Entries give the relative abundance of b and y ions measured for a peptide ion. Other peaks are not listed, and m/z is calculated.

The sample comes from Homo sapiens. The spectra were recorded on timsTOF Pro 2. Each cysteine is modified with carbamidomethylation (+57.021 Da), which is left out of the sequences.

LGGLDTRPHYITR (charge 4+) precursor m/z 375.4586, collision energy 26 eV
228.134	28	b3+
276.167	72	y2+
389.251	37	y3+
393.716	32	y6++
522.291	88	y8++
552.314	42	y4+
579.804	99	y9++
612.330	14	b11++
636.346	59	y10++
664.857	25	y11++
689.373	23	y5+
713.394	32	b7+
786.426	100	y6+

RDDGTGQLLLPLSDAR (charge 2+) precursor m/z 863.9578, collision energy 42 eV
246.156	100	y2+
387.162	82	b3+
658.352	27	y6+
730.311	48	b7+
843.396	46	b8+
956.480	50	b9+
1069.564	18	b10+
1279.700	59	b12+
1340.753	47	y13+
1481.759	8	b14+

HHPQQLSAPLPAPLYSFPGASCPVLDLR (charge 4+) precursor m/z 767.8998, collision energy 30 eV
356.721	71	y6++
436.737	59	y7++
450.228	64	b8++
498.754	67	b9++
516.314	64	y4+
555.296	56	b10++
592.808	100	y11++
603.823	69	b11++
615.382	45	y5+
666.342	73	y12++
687.867	42	b13++
712.435	64	y6+
741.379	31	b6+
825.941	67	b15++
828.411	36	b7+
869.457	60	b16++
872.466	56	y7+
899.448	90	b8+
942.991	93	b17++
959.498	55	y8+
980.503	59	y18++
1037.046	45	y19++
1085.572	66	y20++
1087.556	42	y10+
1099.063	57	b21++
1109.585	62	b10+
1184.609	73	y11+

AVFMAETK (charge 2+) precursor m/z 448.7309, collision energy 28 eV
248.160	66	y2+
377.203	42	y3+
448.240	49	y4+
520.259	53	b5+
579.281	20	y5+
649.301	39	b6+
726.349	100	y6+
825.417	44	y7+

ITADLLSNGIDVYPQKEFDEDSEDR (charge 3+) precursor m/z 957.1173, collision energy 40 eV
215.139	38	b2+
401.203	58	b4+
506.221	33	y4+
514.287	69	b5+
621.247	37	y5+
627.371	14	b6+
635.265	35	y10++
699.294	38	y11++
714.403	24	b7+
747.821	55	y12++
750.290	39	y6+
828.446	28	b8+
829.352	100	y13++
865.317	20	y7+
885.468	20	b9+
936.400	36	y15++
992.942	31	y16++
998.552	27	b10+
1021.453	26	y17++
1078.474	29	y18++
1113.579	10	b11+
1121.990	40	y19++
1178.532	49	y20++
1212.647	31	b12+
1235.074	16	y21++
1292.588	52	y22++
1328.106	25	y23++
1375.710	23	b13+
1378.630	23	y24++

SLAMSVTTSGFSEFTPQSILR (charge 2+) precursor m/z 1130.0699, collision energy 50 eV
288.203	100	y2+
403.201	55	b4+
488.319	57	y4+
490.233	29	b5+
589.301	35	b6+
690.349	45	b7+
713.430	90	y6+
791.397	12	b8+
814.478	27	y7+
878.429	5	b9+
935.450	54	b10+
961.547	65	y8+
1082.519	33	b11+
1090.589	42	y9+
1177.621	52	y10+
1298.593	36	b13+
1324.690	26	y11+
1381.711	12	y12+
1468.743	11	y13+
1569.791	51	y14+
1670.838	33	y15+

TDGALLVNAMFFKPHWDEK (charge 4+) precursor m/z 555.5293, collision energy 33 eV
274.103	43	b3+
289.134	36	y4++
345.140	26	b4+
458.225	41	b5+
470.238	29	y7++
543.772	28	y8++
571.309	100	b6+
577.262	24	y4+
617.306	53	y9++
682.826	43	y10++
714.321	34	y5+
718.345	38	y11++
753.395	23	b14++
775.366	62	y12++
811.373	99	y6+
824.901	27	y13++
855.457	15	b9+
881.443	12	y14++
939.468	26	y7+
1086.537	15	y8+
1233.605	23	y9+
1364.646	19	y10+

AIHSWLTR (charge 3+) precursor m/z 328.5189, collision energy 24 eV
276.167	17	y2+
322.187	20	b3+
389.251	17	y3+
400.214	47	y6++
409.219	20	b4+
575.330	64	y4+
595.299	16	b5+
662.362	100	y5+
799.421	14	y6+

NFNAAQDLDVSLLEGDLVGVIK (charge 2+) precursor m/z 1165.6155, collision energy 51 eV
447.199	85	b4+
518.236	58	b5+
646.294	100	b6+
800.488	65	y8+
874.405	57	b8+
929.530	72	y9+
1042.614	53	y10+
1242.730	45	y12+